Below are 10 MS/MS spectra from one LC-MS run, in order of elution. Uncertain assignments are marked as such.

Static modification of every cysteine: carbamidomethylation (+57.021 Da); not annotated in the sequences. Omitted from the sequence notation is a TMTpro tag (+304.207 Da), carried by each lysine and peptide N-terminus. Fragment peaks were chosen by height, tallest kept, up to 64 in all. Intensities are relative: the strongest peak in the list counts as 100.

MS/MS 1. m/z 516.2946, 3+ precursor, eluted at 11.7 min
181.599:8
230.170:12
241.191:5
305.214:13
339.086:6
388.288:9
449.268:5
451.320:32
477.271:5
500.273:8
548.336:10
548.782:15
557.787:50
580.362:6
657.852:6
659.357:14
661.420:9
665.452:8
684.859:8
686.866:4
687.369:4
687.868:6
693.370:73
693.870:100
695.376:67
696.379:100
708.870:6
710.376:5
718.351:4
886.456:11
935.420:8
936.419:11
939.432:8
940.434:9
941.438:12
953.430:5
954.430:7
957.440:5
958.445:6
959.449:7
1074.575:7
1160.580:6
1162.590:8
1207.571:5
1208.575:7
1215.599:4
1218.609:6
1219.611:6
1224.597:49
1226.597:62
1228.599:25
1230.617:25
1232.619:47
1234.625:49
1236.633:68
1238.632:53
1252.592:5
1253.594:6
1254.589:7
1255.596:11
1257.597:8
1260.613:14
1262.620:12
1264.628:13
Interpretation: no peptide assigned

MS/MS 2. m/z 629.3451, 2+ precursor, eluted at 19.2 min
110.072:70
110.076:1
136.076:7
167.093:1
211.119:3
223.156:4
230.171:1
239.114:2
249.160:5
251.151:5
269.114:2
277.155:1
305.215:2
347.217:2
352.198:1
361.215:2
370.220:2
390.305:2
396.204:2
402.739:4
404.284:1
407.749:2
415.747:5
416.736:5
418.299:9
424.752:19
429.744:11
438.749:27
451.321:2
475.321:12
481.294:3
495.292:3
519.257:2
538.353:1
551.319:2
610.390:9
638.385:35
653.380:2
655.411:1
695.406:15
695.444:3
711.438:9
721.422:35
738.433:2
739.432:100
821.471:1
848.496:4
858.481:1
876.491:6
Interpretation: LGYTHLYS
Match probability: 98%
Lower-ranked matches: none found
PTMs: only the fixed ones
Matched intensity: 82%
Backbone bonds with an ion: 6 of 7
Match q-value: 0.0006
Protein's organism: Mus musculus
Annotated peaks: [(269.114, "y2"), (519.257, "y4"), (418.299, "b1"), (475.321, "b2"), (638.385, "b3"), (739.432, "b4"), (876.491, "b5"), (438.749, "b5^2"), (495.292, "b6^2"), (721.422, "b4-H2O"), (858.481, "b5-H2O"), (429.744, "b5-H2O^2"), (390.305, "a1"), (610.390, "a3"), (711.438, "a4"), (848.496, "a5"), (211.119, "int TH-CO"), (223.156, "int HL-CO"), (239.114, "int TH"), (249.160, "int LY-CO"), (251.151, "int HL"), (277.155, "int LY"), (352.198, "int THL"), (110.072, "imm. H"), (136.076, "imm. Y"), (305.215, "tag ion")]

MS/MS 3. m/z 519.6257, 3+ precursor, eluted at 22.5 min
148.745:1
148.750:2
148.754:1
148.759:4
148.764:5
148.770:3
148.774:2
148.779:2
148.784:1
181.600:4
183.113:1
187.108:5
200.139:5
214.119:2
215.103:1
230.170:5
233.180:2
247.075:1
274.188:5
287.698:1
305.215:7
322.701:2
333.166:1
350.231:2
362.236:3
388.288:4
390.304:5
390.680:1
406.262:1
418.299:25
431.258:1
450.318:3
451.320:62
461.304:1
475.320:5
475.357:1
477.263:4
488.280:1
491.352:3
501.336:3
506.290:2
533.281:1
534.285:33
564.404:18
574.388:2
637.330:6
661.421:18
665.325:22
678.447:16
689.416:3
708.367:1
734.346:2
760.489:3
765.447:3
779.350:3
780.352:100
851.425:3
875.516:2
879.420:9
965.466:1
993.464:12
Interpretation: GS[+27.9949]GMDVNLK
Match probability: 85%
Lower-ranked matches: none found
PTMs: formylation on S2
Matched intensity: 74%
Backbone bonds with an ion: 8 of 8
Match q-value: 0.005
Protein's organism: Mus musculus
Annotated peaks: [(451.320, "y1"), (564.404, "y2"), (678.447, "y3"), (362.236, "b1"), (477.263, "b2"), (534.285, "b3"), (665.325, "b4"), (780.352, "b5"), (879.420, "b6"), (993.464, "b7"), (661.421, "y3-NH3"), (760.489, "y4-NH3"), (875.516, "y5-NH3"), (506.290, "a3"), (637.330, "a4"), (851.425, "a6"), (965.466, "a7"), (187.108, "int DV-CO"), (214.119, "int VN"), (215.103, "int DV"), (247.075, "int MD"), (305.215, "tag ion")]

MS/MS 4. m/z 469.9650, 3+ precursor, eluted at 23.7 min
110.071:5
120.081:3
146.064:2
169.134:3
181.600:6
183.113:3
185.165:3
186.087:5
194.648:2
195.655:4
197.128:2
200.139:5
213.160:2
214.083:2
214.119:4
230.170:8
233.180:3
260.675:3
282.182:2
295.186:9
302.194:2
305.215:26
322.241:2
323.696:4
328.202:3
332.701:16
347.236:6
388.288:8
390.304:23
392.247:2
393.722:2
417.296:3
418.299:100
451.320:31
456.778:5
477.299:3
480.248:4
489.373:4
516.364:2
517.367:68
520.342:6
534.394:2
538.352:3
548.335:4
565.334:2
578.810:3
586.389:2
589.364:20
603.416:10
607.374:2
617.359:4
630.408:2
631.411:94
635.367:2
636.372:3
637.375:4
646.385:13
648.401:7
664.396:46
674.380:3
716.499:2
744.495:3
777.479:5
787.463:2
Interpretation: IVNLGSS[-18.0106]K
Match probability: 50%
Lower-ranked matches: IVNLGS[-18.0106]SK 40%
Protein's organism: Mus musculus
Annotated peaks (first sequence): [(451.320, "y1"), (520.342, "y2"), (260.675, "y2^2"), (607.374, "y3"), (664.396, "y4"), (332.701, "y4^2"), (777.479, "y5"), (418.299, "b1"), (517.367, "b2"), (631.411, "b3"), (744.495, "b4"), (589.364, "y3-H2O"), (295.186, "y3-H2O^2"), (646.385, "y4-H2O"), (323.696, "y4-H2O^2"), (390.304, "a1"), (489.373, "a2"), (603.416, "a3"), (716.499, "a4"), (214.083, "int GSS[-18.0106]"), (214.119, "int VN"), (305.215, "tag ion")]

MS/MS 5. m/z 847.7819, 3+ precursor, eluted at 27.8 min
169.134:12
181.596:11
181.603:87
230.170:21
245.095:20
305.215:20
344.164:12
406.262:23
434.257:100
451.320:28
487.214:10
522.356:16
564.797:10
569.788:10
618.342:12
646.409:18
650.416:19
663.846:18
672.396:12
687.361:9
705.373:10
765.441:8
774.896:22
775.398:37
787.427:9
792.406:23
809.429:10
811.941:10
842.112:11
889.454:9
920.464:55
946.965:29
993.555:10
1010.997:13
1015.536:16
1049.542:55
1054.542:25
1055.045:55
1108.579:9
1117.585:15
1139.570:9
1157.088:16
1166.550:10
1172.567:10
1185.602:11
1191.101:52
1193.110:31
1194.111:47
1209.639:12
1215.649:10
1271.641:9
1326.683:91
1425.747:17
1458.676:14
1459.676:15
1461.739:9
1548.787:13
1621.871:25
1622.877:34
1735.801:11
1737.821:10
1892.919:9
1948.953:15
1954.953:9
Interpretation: EPSSSQPVVPVDVEDQAK, carrying a sodium ion in place of a proton (+21.982 Da) at an undetermined site
Match probability: 90%
Lower-ranked matches: none found
Protein's organism: Mus musculus
Annotated peaks: [(451.320, "y1"), (522.356, "y2"), (650.416, "y3"), (765.441, "y4"), (993.555, "y6"), (1326.683, "y9"), (663.846, "y9^2"), (1425.747, "y10"), (1621.871, "y12"), (1054.542, "y17^2"), (434.257, "b1"), (618.342, "b3"), (705.373, "b4"), (792.406, "b5"), (920.464, "b6"), (1215.649, "b9"), (1548.787, "b12"), (687.361, "b4-H2O"), (406.262, "a1"), (842.112, "precursor-NH3^3"), (487.214, "int PSSSQ"), (305.215, "tag ion"), (1055.045, "y17^2 isotope"), (1622.877, "y12 isotope")]

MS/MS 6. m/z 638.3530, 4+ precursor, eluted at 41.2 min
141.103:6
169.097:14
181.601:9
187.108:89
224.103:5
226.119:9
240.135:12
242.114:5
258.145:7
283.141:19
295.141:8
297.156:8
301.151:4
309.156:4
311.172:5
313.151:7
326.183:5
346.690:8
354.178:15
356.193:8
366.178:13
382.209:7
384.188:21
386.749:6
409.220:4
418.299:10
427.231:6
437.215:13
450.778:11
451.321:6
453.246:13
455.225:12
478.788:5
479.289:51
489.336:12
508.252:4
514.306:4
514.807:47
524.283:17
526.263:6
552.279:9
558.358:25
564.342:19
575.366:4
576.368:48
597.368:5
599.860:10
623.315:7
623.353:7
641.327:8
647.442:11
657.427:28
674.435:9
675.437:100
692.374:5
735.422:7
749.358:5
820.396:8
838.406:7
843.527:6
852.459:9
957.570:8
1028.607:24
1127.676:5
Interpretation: LASVPAGGAVAVSAAPGSAAPAAGSAPA
Match probability: 90%
Lower-ranked matches: none found
PTMs: only the fixed ones
Matched intensity: 60%
Backbone bonds with an ion: 11 of 27
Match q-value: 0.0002
Annotated peaks: [(187.108, "y2"), (258.145, "y3"), (641.327, "y8"), (418.299, "b1"), (489.336, "b2"), (576.368, "b3"), (675.437, "b4"), (843.527, "b6"), (957.570, "b8"), (1028.607, "b9"), (1127.676, "b10"), (169.097, "y2-H2O"), (240.135, "y3-H2O"), (384.188, "y5-H2O"), (455.225, "y6-H2O"), (526.263, "y7-H2O"), (623.315, "y8-H2O"), (558.358, "b3-H2O"), (657.427, "b4-H2O"), (647.442, "a4"), (224.103, "int PGS-H2O"), (226.119, "int PAG"), (242.114, "int PGS"), (283.141, "int PAGG"), (297.156, "int AAPG"), (311.172, "int AAPA"), (313.151, "int APGS"), (354.178, "int PAGGA"), (453.246, "int PAGGAV")]

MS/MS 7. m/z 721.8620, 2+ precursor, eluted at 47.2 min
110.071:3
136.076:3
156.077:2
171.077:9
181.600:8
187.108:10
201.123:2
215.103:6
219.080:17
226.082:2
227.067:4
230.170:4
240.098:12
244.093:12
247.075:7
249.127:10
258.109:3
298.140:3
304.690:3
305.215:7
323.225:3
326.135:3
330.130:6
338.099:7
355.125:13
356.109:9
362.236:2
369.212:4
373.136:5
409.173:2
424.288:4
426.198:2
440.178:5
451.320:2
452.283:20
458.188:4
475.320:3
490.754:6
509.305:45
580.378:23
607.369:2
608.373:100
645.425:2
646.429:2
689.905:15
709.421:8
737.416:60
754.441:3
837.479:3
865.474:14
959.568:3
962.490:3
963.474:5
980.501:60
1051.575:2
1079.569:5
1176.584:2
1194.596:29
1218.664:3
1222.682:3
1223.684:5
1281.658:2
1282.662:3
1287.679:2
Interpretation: FGVEQDVDMV
Match probability: 99%
Lower-ranked matches: none found
PTMs: only the fixed ones
Matched intensity: 79%
Backbone bonds with an ion: 8 of 9
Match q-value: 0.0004
Protein's organism: Mus musculus
Annotated peaks: [(249.127, "y2"), (452.283, "b1"), (509.305, "b2"), (608.373, "b3"), (737.416, "b4"), (865.474, "b5"), (980.501, "b6"), (1079.569, "b7"), (1194.596, "b8"), (962.490, "b6-H2O"), (963.474, "b6-NH3"), (1176.584, "b8-H2O"), (424.288, "a1"), (580.378, "a3"), (709.421, "a4"), (837.479, "a5"), (1051.575, "a7"), (187.108, "int DV-CO"), (215.103, "int DV"), (219.080, "int DM-CO"), (240.098, "int EQ-H2O"), (244.093, "int QD"), (247.075, "int DM"), (258.109, "int EQ"), (330.130, "int DVD"), (355.125, "int EQD-H2O"), (373.136, "int EQD"), (458.188, "int QDVD"), (305.215, "tag ion")]

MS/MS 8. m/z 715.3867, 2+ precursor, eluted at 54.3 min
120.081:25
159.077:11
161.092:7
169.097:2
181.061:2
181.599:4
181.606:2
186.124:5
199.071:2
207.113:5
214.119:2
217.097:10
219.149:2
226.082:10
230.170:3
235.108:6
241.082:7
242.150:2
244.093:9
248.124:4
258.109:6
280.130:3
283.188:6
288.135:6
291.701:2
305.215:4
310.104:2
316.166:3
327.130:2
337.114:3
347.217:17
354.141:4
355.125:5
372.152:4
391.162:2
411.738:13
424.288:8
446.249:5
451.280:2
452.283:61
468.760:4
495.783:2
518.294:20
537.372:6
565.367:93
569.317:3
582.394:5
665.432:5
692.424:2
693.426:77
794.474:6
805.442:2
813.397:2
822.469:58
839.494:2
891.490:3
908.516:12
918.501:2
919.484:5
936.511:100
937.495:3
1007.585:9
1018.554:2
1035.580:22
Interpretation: FIQENVFSAA
Match probability: 99%
Lower-ranked matches: none found
PTMs: only the fixed ones
Matched intensity: 81%
Backbone bonds with an ion: 8 of 9
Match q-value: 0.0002
Protein's organism: Mus musculus
Annotated peaks: [(161.092, "y2"), (248.124, "y3"), (452.283, "b1"), (565.367, "b2"), (693.426, "b3"), (822.469, "b4"), (936.511, "b5"), (1035.580, "b6"), (805.442, "b4-NH3"), (918.501, "b5-H2O"), (919.484, "b5-NH3"), (1018.554, "b6-NH3"), (424.288, "a1"), (537.372, "a2"), (665.432, "a3"), (794.474, "a4"), (908.516, "a5"), (1007.585, "a6"), (159.077, "int SA"), (186.124, "int NV-CO"), (207.113, "int FS-CO"), (214.119, "int NV"), (217.097, "int FS-H2O"), (226.082, "int EN-H2O"), (235.108, "int FS"), (242.150, "int IQ"), (244.093, "int EN"), (258.109, "int QE"), (354.141, "int QEN-H2O"), (372.152, "int QEN"), (120.081, "imm. F"), (305.215, "tag ion")]

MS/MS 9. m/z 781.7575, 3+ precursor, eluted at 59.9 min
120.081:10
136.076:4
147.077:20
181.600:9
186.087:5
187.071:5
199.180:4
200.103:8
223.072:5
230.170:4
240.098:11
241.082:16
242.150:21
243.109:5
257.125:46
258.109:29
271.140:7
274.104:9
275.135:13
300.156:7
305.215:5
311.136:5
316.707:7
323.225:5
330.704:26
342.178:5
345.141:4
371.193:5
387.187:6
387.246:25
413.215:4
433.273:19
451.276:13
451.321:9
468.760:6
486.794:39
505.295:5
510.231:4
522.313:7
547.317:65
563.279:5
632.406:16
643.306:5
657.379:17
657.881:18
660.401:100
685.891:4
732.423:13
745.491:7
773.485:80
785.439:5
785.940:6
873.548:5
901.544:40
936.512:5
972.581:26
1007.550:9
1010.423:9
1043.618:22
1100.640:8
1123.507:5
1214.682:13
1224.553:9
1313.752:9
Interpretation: QNLLQAAGNVGQASGELLQQ
Match probability: 99%
Lower-ranked matches: none found
PTMs: only the fixed ones
Matched intensity: 65%
Backbone bonds with an ion: 12 of 19
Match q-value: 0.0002
Protein's organism: Mus musculus
Annotated peaks: [(147.077, "y1"), (275.135, "y2"), (433.273, "b1"), (547.317, "b2"), (660.401, "b3"), (773.485, "b4"), (901.544, "b5"), (972.581, "b6"), (1043.618, "b7"), (1100.640, "b8"), (1214.682, "b9"), (1313.752, "b10"), (257.125, "y2-H2O"), (258.109, "y2-NH3"), (371.193, "y3-NH3"), (632.406, "a3"), (745.491, "a4"), (873.548, "a5"), (186.087, "int GQ"), (187.071, "int GE"), (200.103, "int QA"), (242.150, "int LQ"), (243.109, "int AGN"), (271.140, "int QAA"), (274.104, "int SGE"), (300.156, "int GEL"), (342.178, "int AGNV"), (345.141, "int ASGE"), (387.187, "int SGEL"), (305.215, "tag ion")]

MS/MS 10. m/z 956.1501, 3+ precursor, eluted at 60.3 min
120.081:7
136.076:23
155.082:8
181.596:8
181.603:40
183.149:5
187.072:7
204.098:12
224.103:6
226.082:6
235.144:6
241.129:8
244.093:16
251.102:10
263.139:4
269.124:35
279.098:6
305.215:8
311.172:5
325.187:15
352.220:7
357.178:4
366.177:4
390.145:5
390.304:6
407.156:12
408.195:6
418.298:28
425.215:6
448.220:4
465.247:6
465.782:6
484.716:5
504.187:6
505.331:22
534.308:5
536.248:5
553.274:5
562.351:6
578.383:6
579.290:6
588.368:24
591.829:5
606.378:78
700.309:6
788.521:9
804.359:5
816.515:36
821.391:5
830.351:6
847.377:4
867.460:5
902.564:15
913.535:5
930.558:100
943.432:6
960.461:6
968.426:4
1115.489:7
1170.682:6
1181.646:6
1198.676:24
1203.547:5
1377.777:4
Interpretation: ISTPLNPGNPVNNQM[+15.9949]FIQDYVAN
Match probability: 85%
Lower-ranked matches: ISTPLNPGNP[+15.9949]VNNQMFIQDYVAN 5%
PTMs: oxidation on M15
Matched intensity: 79%
Backbone bonds with an ion: 7 of 22
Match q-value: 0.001
Protein's organism: Mus musculus
Annotated peaks (first sequence): [(204.098, "y2"), (418.298, "b1"), (505.331, "b2"), (606.378, "b3"), (816.515, "b5"), (930.558, "b6"), (1198.676, "b9"), (187.072, "y2-NH3"), (448.220, "y4-H2O"), (588.368, "b3-H2O"), (913.535, "b6-NH3"), (1181.646, "b9-NH3"), (1377.777, "b11-NH3"), (390.304, "a1"), (578.383, "a3"), (788.521, "a5"), (902.564, "a6"), (1170.682, "a9"), (155.082, "int PG"), (235.144, "int YV-CO"), (244.093, "int QD"), (251.102, "int DY-CO"), (263.139, "int YV"), (269.124, "int NPG"), (279.098, "int DY"), (311.172, "int NPV"), (325.187, "int PLN"), (357.178, "int IQD"), (366.177, "int PGNP"), (390.145, "int NQM[+15.9949]"), (407.156, "int QDY"), (408.195, "int M[+15.9949]FI"), (425.215, "int NPVN"), (465.247, "int PGNPV"), (504.187, "int NNQM[+15.9949]"), (553.274, "int PVNNQ"), (579.290, "int PGNPVN"), (700.309, "int PVNNQM[+15.9949]"), (120.081, "imm. F"), (136.076, "imm. Y"), (305.215, "tag ion")]

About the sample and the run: Derived from Mus musculus. Conditions of this sample: multiplex: pooled TMTpro-16plex channels of mixed experimental conditions. The proteins were cleaved with trypsin. Spectra were acquired by HCD fragmentation; the instrument was Orbitrap Eclipse.